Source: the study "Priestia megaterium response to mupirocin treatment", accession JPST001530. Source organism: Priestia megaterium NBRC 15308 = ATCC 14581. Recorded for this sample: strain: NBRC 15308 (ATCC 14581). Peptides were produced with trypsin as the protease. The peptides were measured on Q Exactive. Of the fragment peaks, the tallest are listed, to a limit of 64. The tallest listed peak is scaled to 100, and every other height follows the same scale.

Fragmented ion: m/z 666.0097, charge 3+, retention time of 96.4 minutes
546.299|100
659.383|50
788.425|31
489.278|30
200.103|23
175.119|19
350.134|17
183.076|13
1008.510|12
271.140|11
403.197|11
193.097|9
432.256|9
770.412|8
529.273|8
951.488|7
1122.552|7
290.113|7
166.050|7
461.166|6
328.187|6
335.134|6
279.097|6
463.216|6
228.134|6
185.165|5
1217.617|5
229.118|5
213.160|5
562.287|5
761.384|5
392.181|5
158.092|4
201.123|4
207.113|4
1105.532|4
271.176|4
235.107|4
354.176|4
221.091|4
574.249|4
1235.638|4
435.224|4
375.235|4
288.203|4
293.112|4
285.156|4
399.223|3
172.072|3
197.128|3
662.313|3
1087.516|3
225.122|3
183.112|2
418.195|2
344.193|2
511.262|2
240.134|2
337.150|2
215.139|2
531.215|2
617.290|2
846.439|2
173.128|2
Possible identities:
* AQAYDLVLNGYELGGGSLR - 80%
* AQAYDIVLNGYELGGGSLR - 15%
The sequence fits with Ile and with Leu.
Peak annotations for the first candidate: y1-NH3 (158.09), internal-NG (172.07), internal-SL-CO (173.13), y1 (175.12), b2-NH3 (183.08), internal-SL-H2O (183.11), internal-LV-CO (185.17), internal-GY-CO (193.10), b2 (200.10), internal-SL (201.12), internal-AY-CO (207.11), internal-LV (213.16), internal-GY (221.09), internal-LN (228.13), internal-DL (229.12), internal-AY (235.11), b3 (271.14), y2-NH3 (271.18), internal-YD (279.10), internal-LNG (285.16), y2 (288.20), internal-YE (293.11), internal-DLV (328.19), internal-NGY (335.13), internal-AYD (350.13), y3 (375.24), internal-YDL (392.18), y4 (432.26), internal-AYDL (463.22), y5 (489.28), y6-NH3 (529.27), b5-H2O (531.22), y6 (546.30), y7 (659.38), b6 (662.31), b7 (761.38), y8-H2O (770.41), y8 (788.43), y9 (951.49), y10 (1008.51), y11-NH3 (1105.53), y11 (1122.55), y12-H2O (1217.62), y12 (1235.64)